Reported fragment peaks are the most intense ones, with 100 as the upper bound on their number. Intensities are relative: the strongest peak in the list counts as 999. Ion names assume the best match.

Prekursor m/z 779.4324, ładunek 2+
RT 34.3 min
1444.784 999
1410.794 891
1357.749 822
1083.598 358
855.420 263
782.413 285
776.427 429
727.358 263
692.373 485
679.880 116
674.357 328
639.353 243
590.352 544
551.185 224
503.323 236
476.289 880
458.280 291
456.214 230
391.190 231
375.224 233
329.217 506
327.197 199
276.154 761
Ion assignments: {"276.154": "y2", "375.224": "y3", "503.323": "y4", "590.352": "y5", "1357.749": "y11", "1444.784": "y12", "329.217": "b3", "476.289": "b4", "692.373": "b6", "855.420": "b7", "1410.794": "b12", "458.280": "b4-H2O", "674.357": "b6-H2O"}
Interpretation: ISKFTDYISKVKE
Estimated probability: 0.99
Calculated mass: 1556.8450 Da; Intensity explained: 74%; Bond coverage: 11 of 12; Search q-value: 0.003; Source protein: PRA1 family protein (Cadr_000020569, A0A5N4CYR8); Position in protein: 125-137; Measured neutral mass: 1556.850 Da; Order not shown by the fragments: T5-D6

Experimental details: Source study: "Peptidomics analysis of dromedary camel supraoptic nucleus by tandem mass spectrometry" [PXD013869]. Material from Camelus dromedarius was analysed. Experimental condition: run type: fraction series; material: supraoptic nucleus; setting: summer; extract: aqueous 2,5-dihydroxybenzoic acid extract, C18 HPLC fraction. The samples were not digested with a protease. Run on impact HD.